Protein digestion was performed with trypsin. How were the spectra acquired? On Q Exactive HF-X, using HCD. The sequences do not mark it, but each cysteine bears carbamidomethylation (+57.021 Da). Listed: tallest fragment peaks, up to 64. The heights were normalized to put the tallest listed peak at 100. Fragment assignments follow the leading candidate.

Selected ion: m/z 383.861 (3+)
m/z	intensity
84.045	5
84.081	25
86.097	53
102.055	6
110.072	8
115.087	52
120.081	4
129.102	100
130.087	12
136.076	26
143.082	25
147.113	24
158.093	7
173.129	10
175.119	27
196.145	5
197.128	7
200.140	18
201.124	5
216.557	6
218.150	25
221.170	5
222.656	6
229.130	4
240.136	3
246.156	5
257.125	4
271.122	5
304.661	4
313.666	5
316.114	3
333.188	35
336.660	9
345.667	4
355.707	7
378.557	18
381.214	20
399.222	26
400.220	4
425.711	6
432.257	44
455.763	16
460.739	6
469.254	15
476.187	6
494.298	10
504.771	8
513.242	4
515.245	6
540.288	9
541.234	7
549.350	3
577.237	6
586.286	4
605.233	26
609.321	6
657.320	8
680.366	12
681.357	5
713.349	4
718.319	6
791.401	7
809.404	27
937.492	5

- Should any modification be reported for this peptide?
  Yes. What should be reported: oxidation on M4.

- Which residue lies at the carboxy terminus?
  The residue is arginine (R).

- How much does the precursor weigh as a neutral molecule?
  1148.561 Da, from (m/z − 1.00728) × 3.

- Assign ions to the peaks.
  175.12 y1
246.16 y2
333.19 y3
432.26 y4
476.19 b4
605.23 b5
718.32 b6
158.09 y1-NH3
229.13 y2-NH3
541.23 b5-CH4SO
577.24 a5
84.05 Imm-E-H2O
86.10 Imm-L/I
102.06 Imm-E

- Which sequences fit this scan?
  GRDM(ox)ELVSAR
How sure: very strong, 99%
Apparently also in the isolation window: AAAKEADLYAK, 3+, precursor 384.21. Ions: b2 143.08, y1 147.11, y2 218.15, y3 381.21, y4 494.30, y5 609.32, b7 657.32, y6 680.37, y7 809.40